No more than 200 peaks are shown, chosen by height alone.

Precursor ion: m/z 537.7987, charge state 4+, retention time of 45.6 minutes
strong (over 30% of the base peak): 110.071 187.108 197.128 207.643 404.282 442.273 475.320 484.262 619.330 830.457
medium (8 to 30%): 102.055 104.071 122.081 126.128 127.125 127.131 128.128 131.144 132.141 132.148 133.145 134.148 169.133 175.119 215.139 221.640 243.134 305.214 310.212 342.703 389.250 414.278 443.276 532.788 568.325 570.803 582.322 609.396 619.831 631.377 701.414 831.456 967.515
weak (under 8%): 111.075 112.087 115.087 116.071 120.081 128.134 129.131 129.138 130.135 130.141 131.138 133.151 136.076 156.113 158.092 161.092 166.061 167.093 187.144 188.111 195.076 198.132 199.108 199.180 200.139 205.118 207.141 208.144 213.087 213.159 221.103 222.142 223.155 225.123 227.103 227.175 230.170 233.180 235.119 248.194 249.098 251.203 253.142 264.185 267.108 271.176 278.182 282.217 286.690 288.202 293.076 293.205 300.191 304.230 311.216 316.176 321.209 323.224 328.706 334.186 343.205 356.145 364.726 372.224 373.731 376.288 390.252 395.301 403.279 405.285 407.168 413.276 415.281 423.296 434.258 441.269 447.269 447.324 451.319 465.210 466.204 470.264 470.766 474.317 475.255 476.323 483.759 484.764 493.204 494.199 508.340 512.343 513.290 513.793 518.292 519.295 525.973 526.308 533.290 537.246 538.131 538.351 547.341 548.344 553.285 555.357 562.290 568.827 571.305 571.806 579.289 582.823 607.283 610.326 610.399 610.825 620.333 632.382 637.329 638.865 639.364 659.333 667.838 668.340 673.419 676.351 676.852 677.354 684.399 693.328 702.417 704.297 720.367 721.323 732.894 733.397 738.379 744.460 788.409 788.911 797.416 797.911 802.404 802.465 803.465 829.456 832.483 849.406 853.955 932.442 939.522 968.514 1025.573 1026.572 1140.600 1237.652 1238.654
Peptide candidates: {"(+304.21)-HLEINPDH(+57.02)SIIETLR": 0.75, "another sequence or form": 0.25}
Observed mass: 2147.166 Da
Ion assignments: Imm-E 102.055; Imm-H 110.071; Imm-H M+1 111.075; Imm-R-NH3 112.087; tag reporter 126.128; tag reporter 127.125; tag reporter 127.131; tag reporter 128.128; tag reporter 128.134; tag reporter 129.131; tag reporter 129.138; tag reporter 130.135; tag reporter 130.141; tag reporter 131.138; tag reporter 131.144; tag reporter 132.141; tag reporter 132.148; tag reporter 133.145; tag reporter 133.151; tag reporter 134.148; y1-NH3 158.092; y1 175.119; b1 2+ 221.640; b1 2+ M+1 222.142; y2-NH3 271.176; b2 2+ 278.182; y2 288.202; cleaved tag 305.214; b3 2+ 342.703; b3 2+ M+1 343.205; y3-NH3 372.224; y3 389.250; y3 M+1 390.252; internal-PDH(+57.02) 407.168; a1 414.278; a1 M+1 415.281; b1 442.273; b1 M+1 443.276; internal-LEIN 470.264; internal-PDH(+57.02)S 494.199; y8 2+ 513.290; y8 2+ M+1 513.793; y4 518.292; y4 M+1 519.295; b2 555.357; y9-NH3 2+ 562.290; y9 2+ 570.803; y9 2+ M+1 571.305; y9 2+ M+2 571.806; internal-PDH(+57.02)SI 607.283; y10-H2O 2+ 610.326; y10-H2O 2+ M+1 610.825; y10 2+ 619.330; y10 2+ M+1 619.831; y10 2+ M+2 620.333; y5 631.377; y5 M+1 632.382; y11-NH3 2+ 667.838; y11-NH3 2+ M+1 668.340; y11 2+ 676.351; y11 2+ M+1 676.852; y11 2+ M+2 677.354; b3 684.399; internal-PDH(+57.02)SII 720.367; y12 2+ 732.894; y12 2+ M+1 733.397; y6 744.460; y13-H2O 2+ 788.409; y13-H2O 2+ M+1 788.911; y13 2+ 797.416; y13 2+ M+1 797.911; y14 2+ 853.955; y8 1025.573; y8 M+1 1026.572; y9 1140.600; y10 1237.652; y10 M+1 1238.654

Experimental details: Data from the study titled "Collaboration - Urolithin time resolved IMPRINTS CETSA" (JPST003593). Taxon: Homo sapiens. Sample details: strain: HEK293; material: cells; fraction: 8. Enzymatic digestion was performed using trypsin. Setup: Q Exactive, HCD.